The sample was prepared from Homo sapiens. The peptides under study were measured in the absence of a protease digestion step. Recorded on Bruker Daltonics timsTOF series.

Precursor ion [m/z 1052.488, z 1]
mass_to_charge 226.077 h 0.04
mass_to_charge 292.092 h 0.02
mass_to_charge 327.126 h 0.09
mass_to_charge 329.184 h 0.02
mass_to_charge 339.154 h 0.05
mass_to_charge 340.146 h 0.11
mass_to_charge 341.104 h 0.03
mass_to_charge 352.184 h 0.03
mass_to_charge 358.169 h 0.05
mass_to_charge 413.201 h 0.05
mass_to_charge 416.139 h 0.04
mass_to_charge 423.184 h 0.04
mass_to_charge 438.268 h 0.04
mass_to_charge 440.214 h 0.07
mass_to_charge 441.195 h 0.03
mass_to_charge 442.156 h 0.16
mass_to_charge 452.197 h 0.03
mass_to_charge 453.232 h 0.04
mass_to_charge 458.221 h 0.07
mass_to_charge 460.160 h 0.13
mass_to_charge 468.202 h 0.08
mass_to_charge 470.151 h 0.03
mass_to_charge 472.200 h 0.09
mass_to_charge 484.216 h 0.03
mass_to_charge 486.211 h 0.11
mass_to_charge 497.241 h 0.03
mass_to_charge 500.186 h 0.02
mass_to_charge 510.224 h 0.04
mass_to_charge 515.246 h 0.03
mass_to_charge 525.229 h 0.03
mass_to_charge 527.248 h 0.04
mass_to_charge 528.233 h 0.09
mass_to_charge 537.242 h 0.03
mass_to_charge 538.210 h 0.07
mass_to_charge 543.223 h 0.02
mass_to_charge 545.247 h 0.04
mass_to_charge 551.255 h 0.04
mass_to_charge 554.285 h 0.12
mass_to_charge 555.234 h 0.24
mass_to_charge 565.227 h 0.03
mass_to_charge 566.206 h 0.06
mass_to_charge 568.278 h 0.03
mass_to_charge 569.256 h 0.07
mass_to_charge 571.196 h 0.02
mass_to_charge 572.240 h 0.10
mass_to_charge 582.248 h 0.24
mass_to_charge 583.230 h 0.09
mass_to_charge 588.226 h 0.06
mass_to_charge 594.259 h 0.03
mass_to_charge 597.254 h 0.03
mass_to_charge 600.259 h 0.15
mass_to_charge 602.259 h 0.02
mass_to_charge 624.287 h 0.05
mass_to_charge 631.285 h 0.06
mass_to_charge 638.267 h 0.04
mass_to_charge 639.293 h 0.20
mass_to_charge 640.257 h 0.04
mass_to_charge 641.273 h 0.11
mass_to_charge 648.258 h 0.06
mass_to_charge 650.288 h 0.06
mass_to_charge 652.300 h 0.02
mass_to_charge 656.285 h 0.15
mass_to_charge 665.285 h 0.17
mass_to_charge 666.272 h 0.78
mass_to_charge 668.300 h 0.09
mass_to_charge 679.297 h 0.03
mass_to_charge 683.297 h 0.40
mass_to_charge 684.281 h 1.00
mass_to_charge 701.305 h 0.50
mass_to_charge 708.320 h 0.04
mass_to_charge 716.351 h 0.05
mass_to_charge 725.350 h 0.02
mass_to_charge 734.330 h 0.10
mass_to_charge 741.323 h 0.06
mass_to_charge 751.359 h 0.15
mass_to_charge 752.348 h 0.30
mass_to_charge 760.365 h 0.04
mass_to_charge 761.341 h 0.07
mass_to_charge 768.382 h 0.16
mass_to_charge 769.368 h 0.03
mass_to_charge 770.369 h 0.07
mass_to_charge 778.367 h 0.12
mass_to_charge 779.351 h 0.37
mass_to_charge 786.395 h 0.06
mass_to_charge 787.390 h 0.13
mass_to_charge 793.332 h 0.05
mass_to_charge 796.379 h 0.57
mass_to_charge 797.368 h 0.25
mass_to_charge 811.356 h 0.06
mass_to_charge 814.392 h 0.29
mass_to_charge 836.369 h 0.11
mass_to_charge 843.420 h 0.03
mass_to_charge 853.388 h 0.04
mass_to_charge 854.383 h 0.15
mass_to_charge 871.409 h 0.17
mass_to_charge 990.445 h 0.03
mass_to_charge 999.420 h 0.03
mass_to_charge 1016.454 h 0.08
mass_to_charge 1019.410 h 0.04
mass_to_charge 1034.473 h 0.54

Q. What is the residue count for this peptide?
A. The peptide is 9 residues long.

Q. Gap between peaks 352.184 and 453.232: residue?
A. Gap 101.048: threonine (T), residue mass 101.048.

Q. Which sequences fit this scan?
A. QLDENTIGY
Probability correct: 99%

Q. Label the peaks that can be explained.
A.
y3 +IGY 352.18
y4 +T 453.23
b4 486.21
b5 +N 600.26
b6 +T 701.31
b7 +I 814.39
b8 +G 871.41
y7-H2O 793.33
b4-H2O 468.20
b5-H2O 582.25
b5-NH3 583.23
b6-H2O 683.30
b6-NH3 684.28
b7-H2O 796.38
b7-NH3 797.37
b8-NH3 854.38
a4 458.22
a7 786.40
a8 843.42
prec-H2O 1034.47
int NTI 329.18
int DENT 460.16
int LDEN 472.20

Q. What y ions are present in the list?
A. y3 and y4.

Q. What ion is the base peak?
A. The peak at m/z 684.281 comes from b6-NH3, that is, the first 6 residues (QLDENT), charge 1+ after loss of ammonia.